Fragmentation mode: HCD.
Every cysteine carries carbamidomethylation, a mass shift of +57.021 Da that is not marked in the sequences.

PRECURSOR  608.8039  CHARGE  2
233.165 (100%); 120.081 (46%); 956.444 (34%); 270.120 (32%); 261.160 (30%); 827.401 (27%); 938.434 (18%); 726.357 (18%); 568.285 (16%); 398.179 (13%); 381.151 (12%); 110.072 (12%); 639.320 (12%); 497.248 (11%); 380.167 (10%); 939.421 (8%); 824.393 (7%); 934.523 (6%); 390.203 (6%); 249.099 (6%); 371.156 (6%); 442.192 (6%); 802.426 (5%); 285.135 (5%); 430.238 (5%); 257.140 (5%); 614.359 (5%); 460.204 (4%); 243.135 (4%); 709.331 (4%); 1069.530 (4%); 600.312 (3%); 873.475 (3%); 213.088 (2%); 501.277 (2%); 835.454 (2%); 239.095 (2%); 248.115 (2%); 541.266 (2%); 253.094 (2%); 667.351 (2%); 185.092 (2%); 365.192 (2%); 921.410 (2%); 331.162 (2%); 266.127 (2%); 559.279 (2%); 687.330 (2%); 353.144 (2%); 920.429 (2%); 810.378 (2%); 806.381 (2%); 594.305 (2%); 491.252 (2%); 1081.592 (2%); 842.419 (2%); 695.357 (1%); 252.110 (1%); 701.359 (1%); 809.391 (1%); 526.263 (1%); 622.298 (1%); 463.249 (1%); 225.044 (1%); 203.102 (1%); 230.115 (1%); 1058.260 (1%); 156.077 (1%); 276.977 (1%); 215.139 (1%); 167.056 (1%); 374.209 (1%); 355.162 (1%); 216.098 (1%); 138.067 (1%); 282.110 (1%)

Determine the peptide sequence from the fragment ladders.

The precursor m/z of 608.8039 at charge 2+ translates to a neutral mass of 1215.593 Da.

y ions, from the C-terminus, starting at water plus a proton (19.018):
y2 270.120: +251.102 = a gap that fits H + N (order open)
y3 398.179: +128.059 = Q
y4 497.248: +99.069 = V
y5 568.285: +71.037 = A
y6 639.320: +71.035 = A
y7 726.357: +87.037 = S
y8 827.401: +101.044 = T
y9 956.444: +129.043 = E
y10 1069.530: +113.086 = L/I
Subtracting the last y ion from MH+: 147.07 = F

b series, N-terminal end first, starting from the mass of a proton (1.007):
b2 261.160: +260.153 = a gap that fits F + L/I (order open)
b3 390.203: +129.043 = E
b4 491.252: +101.049 = T

The steps fix FLETSAAVQ[gap 251.102], where a mass stands for residues that they leave open. Each L may be isoleucine.

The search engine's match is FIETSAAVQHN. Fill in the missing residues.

HN weighs 251.102, for the gap of 251.102.
Whole peptide: calculated 1215.588 Da, measured 1215.593.

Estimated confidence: firm, 99%
Matched peaks: a2 at 233.165, immonium F at 120.081, y9 at 956.444, y2 at 270.120, b2 at 261.160, y8 at 827.401, y9-H2O at 938.434, y7 at 726.357, y5 at 568.285, y3 at 398.179, y3-NH3 at 381.151, immonium H at 110.072, y6 at 639.320, y4 at 497.248, y3-H2O at 380.167, y9-NH3 at 939.421, b3 at 390.203, internal IE at 243.135, y7-NH3 at 709.331, y10 at 1069.530, y2-NH3 at 253.094, internal VQH at 365.192, internal TSAA at 331.162, internal QH at 266.127, y8-NH3 at 810.378, b4 at 491.252, y2-H2O at 252.110, y8-H2O at 809.391, y10-H2O^2+ at 526.263, y6-NH3 at 622.298, internal SAA at 230.115, internal IE-CO at 215.139